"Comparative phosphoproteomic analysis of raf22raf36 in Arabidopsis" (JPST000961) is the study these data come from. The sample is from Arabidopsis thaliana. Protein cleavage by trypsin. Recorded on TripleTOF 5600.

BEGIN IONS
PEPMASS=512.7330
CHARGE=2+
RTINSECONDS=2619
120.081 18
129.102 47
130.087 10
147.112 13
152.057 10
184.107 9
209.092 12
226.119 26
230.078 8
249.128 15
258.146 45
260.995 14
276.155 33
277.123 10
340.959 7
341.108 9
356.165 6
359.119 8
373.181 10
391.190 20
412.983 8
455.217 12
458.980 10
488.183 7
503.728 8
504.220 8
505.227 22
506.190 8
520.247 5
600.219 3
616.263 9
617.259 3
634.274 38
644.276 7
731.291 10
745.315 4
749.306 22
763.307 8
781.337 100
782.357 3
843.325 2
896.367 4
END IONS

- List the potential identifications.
  DKFENDEK (prob. 99%)

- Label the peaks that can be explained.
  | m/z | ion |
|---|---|
| 147.112 | y(1) |
| 276.155 | y(2) |
| 391.190 | y(3) |
| 505.227 | y(4) |
| 781.337 | y(6) |
| 455.217 | y(7)²⁺ |
| 520.247 | b(4) |
| 634.274 | b(5) |
| 749.306 | b(6) |
| 129.102 | y(1)-H2O |
| 130.087 | y(1)-NH3 |
| 258.146 | y(2)-H2O |
| 226.119 | b(2)-H2O |
| 373.181 | b(3)-H2O |
| 616.263 | b(5)-H2O |
| 617.259 | b(5)-NH3 |
| 731.291 | b(6)-H2O |
| 503.728 | p-H2O²⁺ |
| 504.220 | p-NH3²⁺ |
| 230.078 | internal ND |
| 341.108 | internal END-H2O |
| 359.119 | internal END |
| 506.190 | internal FEND |
| 120.081 | F immonium |